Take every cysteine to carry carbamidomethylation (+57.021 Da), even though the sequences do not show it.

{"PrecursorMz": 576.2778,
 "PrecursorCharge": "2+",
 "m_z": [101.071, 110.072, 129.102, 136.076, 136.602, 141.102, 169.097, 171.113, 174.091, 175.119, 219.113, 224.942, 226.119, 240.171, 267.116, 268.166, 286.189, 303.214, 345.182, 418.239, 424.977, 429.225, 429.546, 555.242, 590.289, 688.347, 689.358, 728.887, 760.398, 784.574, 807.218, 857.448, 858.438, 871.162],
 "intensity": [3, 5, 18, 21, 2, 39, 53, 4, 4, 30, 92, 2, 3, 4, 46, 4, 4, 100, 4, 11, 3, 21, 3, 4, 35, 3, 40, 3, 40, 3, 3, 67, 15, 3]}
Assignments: 175.119 y1, 303.214 y2, 418.239 y3, 590.289 y5, 689.358 y6, 345.182 y6(2+), 760.398 y7, 857.448 y8, 429.225 y8(2+), 286.189 y2-NH3, 267.116 a2, 141.102 internal PA-CO, 169.097 internal PA, 171.113 internal AV, 268.166 internal PAV, 555.242 internal PAVGDD, 136.076 imm(Y)
Proposed sequence: YMPAVGDDKR - very strong, 99%
Mods: none
Calculated monoisotopic mass: 1150.5441 Da
Precursor error: -2.6 ppm
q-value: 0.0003
Source protein: inositol-3-phosphate synthase (inl, Q1K6Y9)
Taxon: Neurospora crassa
Precursor neutral mass: 1150.541 Da
Residues the ladder does not order: Y1-M2, G6-D7

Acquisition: The sample was sourced from Neurospora crassa. The sample: strain: FGSC 2489; genotype: wild type; medium: Vogel's salts, pre-grown on 2% sucrose; treatment: D-galacturonic acid + L-rhamnose; dose: 1 mM each; time: 2 minute. The protein sample was treated with trypsin for digestion. Mass spectrometer: Q Exactive.